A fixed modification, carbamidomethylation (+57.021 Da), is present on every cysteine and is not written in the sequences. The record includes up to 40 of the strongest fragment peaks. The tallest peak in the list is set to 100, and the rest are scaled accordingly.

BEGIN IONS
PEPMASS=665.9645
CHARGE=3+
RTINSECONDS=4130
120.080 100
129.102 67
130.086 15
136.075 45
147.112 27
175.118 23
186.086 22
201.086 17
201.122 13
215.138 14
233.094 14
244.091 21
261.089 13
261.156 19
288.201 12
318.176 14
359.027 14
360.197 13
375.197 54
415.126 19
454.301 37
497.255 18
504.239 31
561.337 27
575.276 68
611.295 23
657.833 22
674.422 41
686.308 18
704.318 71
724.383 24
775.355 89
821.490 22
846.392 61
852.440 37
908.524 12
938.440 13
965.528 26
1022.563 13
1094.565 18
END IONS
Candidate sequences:
#1 MEGD(-h2o)LNEMEIQLNHANR | 0.85
#2 something else | 0.15
Modified residues: dehydration on D4
Elemental formula: C81H130N26O29S2
Calculated mass: 1994.8938 Da
Explained intensity: 19%
Cleavages seen: 10 of 16
Neutral mass: 1994.872 Da
Residues the ladder does not order: M1-E2, G3-D4, L5-M8, A15-N16
Fragment assignments: 175.118: y1; 360.197: y3; 497.255: y4; 611.295: y5; 724.383: y6; 852.440: y7; 965.528: y8; 1094.565: y9; 261.089: b2; 415.126: b4; 233.094: a2

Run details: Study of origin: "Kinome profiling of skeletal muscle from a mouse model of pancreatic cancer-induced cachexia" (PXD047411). In terms of species, the sample is from Mus musculus. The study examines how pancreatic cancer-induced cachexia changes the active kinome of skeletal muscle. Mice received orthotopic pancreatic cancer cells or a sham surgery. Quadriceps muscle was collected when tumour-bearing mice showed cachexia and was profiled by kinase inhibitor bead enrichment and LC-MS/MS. Sample details: strain: C57BL/6J; material: quadriceps muscle; extract: multiplexed kinase inhibitor bead enrichment. The digest was prepared with trypsin. Fragment spectra were generated by HCD and measured on Q Exactive HF.